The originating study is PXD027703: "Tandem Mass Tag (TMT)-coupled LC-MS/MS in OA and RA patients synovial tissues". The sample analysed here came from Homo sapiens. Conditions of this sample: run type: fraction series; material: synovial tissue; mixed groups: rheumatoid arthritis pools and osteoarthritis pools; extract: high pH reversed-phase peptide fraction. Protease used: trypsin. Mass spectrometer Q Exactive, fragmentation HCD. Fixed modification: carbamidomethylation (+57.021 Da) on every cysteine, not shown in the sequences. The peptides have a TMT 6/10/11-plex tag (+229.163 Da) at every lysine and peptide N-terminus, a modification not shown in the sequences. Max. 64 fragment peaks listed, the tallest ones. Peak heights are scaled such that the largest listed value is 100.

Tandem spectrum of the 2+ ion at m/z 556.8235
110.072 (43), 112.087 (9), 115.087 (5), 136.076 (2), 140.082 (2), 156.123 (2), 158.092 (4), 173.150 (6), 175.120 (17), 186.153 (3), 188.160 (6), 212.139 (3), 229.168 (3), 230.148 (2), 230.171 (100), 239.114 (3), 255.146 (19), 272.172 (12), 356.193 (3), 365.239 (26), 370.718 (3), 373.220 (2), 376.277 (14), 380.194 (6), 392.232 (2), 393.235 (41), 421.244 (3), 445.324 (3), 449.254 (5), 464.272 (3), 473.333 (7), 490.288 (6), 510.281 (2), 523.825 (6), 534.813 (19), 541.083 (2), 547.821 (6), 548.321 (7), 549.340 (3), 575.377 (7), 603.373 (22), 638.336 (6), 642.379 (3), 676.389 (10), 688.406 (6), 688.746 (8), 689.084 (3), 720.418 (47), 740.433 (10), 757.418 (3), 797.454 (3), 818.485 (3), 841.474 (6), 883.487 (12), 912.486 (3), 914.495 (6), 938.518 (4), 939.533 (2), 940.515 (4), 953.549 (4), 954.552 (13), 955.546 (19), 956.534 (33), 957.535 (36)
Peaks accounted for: 110.072 immonium H; 112.087 immonium R-17; 136.076 immonium Y; 158.092 y1-17; 175.120 y1; 230.171 tag ion; 239.114 internal-HT; 255.146 y2-17; 272.172 y2; 356.193 y3-17; 365.239 a1; 370.718 b4^2; 373.220 y3; 393.235 b1; 421.244 b5^2; 449.254 internal-PIHT; 490.288 b2; 510.281 y4; 547.821 parent-18^2; 548.321 parent-18^2 M+1; 575.377 a3; 603.373 b3; 720.418 y6; 740.433 b4; 841.474 b5
ID: YPIHTPR, confident, 99%
PTMs: only the fixed ones | Elemental formula: C49[13C]4H82N13[15N]O12 | Precursor mass error: -1.5 ppm | Share of listed intensity explained: 59% | Bond coverage: 6 of 6 | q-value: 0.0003 | Protein: Aggrecan core protein (ACAN, P16112) | Residues: 211-217 | Residues the ladder does not order: none